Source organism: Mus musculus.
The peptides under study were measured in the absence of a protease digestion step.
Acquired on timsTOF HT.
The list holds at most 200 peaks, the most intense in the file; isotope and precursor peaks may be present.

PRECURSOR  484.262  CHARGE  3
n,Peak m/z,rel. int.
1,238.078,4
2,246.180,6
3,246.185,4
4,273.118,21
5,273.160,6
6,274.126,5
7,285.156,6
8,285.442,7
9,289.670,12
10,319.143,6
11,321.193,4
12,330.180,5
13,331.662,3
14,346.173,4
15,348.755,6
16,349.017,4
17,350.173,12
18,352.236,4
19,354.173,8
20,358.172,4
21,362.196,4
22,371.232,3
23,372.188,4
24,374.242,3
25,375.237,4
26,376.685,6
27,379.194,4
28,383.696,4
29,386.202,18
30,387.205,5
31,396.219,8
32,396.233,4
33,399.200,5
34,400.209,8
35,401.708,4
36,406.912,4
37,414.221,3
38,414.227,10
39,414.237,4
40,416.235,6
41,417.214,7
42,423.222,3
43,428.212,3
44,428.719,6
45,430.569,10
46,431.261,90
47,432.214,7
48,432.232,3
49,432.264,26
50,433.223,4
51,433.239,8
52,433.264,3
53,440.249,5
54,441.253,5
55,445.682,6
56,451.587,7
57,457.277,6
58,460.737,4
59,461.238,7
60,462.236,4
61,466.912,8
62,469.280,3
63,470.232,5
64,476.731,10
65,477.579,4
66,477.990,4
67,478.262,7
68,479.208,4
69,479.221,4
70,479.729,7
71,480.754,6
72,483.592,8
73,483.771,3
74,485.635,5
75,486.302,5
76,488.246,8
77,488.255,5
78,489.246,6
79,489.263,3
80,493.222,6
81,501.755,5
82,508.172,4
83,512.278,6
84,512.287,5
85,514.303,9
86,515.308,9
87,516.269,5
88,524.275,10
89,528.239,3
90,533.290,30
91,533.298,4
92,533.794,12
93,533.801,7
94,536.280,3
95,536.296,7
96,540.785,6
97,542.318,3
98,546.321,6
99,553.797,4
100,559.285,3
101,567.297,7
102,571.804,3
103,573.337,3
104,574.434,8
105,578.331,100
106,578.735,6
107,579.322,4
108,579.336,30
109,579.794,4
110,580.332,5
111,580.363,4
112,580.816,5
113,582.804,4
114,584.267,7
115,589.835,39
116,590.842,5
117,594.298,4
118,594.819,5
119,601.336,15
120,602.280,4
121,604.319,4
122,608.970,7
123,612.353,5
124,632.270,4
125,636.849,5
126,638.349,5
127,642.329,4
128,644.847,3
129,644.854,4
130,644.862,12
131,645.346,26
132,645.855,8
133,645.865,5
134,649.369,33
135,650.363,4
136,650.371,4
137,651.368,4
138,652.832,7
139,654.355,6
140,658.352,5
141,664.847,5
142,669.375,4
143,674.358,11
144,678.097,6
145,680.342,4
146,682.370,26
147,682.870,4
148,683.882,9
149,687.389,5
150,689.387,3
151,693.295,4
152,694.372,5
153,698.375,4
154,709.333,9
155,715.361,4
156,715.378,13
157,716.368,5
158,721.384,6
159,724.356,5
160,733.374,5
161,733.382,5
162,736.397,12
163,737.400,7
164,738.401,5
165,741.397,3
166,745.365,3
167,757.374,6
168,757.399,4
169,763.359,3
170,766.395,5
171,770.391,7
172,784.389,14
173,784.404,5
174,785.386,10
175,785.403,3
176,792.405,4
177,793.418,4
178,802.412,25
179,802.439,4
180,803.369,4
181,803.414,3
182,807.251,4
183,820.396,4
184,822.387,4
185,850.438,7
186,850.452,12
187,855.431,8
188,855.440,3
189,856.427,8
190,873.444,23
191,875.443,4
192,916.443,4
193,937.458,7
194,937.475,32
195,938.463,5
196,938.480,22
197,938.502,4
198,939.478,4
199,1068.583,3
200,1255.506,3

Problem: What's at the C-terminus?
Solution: Lysine (K)

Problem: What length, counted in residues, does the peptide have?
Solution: 15 residues in total.

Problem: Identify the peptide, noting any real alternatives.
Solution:
  SGQLKSGGSAFGQVK - firm, 99%

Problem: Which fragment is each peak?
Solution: y2 at 246.180 | b3 at 273.118 | GQV internal at 285.156 | y5^2 at 289.670 | KSGG internal at 330.180 | y3 at 374.242 | b4 at 386.202 | b4 M+1 at 387.205 | b9^2 at 401.708 | y4-NH3 at 414.227 | y9-NH3^2 at 417.214 | b10-H2O^2 at 428.212 | b10-NH3^2 at 428.719 | y4 at 431.261 | y4 M+1 at 432.264 | y4 M+2 at 433.264 | QLKS internal at 457.277 | y10-NH3^2 at 460.737 | p-H2O^3 at 478.262 | a5 at 486.302 | b11-H2O^2 at 501.755 | b5 at 514.303 | y11-H2O^2 at 524.275 | y11^2 at 533.290 | y11^2 M+1 at 533.794 | a6 at 573.337 | y5 at 578.331 | y5 M+1 at 579.336 | y12-H2O^2 at 580.816 | y12^2 at 589.835 | b13-H2O^2 at 594.298 | b6 at 601.336 | y13-H2O^2 at 644.862 | y13-NH3^2 at 645.346 | y6 at 649.369 | y6 M+1 at 650.371 | b14^2 at 652.832 | b7 at 658.352 | y14^2 at 682.370 | y14^2 M+1 at 682.870 | b8 at 715.378 | y7 at 736.397 | y7 M+1 at 737.400 | y7 M+2 at 738.401 | b9-H2O at 784.389 | b9-H2O M+1 at 785.386 | y8 at 793.418 | b9 at 802.412 | b9 M+1 at 803.414 | y9 at 850.438 | b10-H2O at 855.431 | b10-H2O M+1 at 856.427 | b10 at 873.444 | y10 at 937.475 | y10 M+1 at 938.480 | y10 M+2 at 939.478